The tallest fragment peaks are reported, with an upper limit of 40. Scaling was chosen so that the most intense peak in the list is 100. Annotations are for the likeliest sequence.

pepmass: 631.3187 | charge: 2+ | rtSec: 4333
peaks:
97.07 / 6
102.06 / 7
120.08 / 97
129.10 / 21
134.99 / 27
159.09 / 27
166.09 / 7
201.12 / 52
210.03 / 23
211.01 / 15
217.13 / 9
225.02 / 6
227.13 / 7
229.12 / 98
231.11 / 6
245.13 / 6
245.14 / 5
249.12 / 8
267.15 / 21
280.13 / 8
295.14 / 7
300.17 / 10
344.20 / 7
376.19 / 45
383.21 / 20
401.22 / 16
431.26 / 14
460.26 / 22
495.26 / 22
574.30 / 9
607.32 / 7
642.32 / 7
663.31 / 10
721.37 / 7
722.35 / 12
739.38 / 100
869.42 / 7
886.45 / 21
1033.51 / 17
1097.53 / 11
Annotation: 166.09 y1, 280.13 y2, 495.26 y4, 642.32 y5, 739.38 y6, 886.45 y7, 1033.51 y8, 229.12 b2, 376.19 b3, 721.37 y6-H2O, 722.35 y6-NH3, 869.42 y7-NH3, 201.12 a2, 217.13 internal FP-CO, 245.13 internal FP, 267.15 internal FF-CO, 295.14 internal FF, 460.26 internal PFSK, 574.30 internal PFSKN, 102.06 E immonium, 120.08 F immonium
Hits:
  VEFFPFSKNF - 99%
Modified residues: none | Precursor mass error: +3.9 ppm | Cleavages seen: 7 of 9 | Protein match: Fibronectin type-III domain-containing protein (GEV33_011733, A0A8J6LFN4) | Residues: 185-194 | Neutral mass: 1260.623 Da | Stretches of unproven order: V1-E2, S7-K8

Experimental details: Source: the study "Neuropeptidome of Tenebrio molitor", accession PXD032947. This one is from Tenebrio molitor. No protease was added before measurement. Run on Q Exactive.